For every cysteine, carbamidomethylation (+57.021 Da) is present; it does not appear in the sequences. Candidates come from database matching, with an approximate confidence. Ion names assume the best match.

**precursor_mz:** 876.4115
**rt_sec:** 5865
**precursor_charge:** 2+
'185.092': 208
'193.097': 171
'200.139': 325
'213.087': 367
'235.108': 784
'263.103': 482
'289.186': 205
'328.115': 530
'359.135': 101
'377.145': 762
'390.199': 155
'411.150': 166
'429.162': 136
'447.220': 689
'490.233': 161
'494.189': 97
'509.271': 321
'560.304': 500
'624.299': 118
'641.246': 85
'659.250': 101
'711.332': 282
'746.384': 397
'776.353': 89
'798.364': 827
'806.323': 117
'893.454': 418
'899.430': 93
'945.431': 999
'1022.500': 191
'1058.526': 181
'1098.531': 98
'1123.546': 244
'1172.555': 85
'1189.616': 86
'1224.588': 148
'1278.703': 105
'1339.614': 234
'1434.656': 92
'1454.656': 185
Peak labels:
* 390.199 = y3
* 447.220 = y4
* 560.304 = y5
* 746.384 = y6
* 893.454 = y7
* 1022.500 = y8
* 1123.546 = y9
* 1224.588 = y10
* 1339.614 = y11
* 1454.656 = y12
* 776.353 = y13(2+)
* 328.115 = PDD internal
* 429.162 = PDDT internal
* 659.250 = PDDTTE internal
Leading candidate: LSPDDTTEFWLGNEK (confident)
Modifications: none
Calculated monoisotopic mass: 1750.8050 Da
Precursor mass error: +2.0 ppm
Explained intensity: 35%
Bond coverage: 11 of 14
Cleavage: one end was not made by the enzyme
Residues whose order the peaks leave open: L1-S2, N13-K15

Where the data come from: This one is from Salmo salar. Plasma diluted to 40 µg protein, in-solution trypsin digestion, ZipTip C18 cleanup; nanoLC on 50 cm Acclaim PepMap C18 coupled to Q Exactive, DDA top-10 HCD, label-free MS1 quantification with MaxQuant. The protein sample was treated with trypsin for digestion. The instrument was Q Exactive.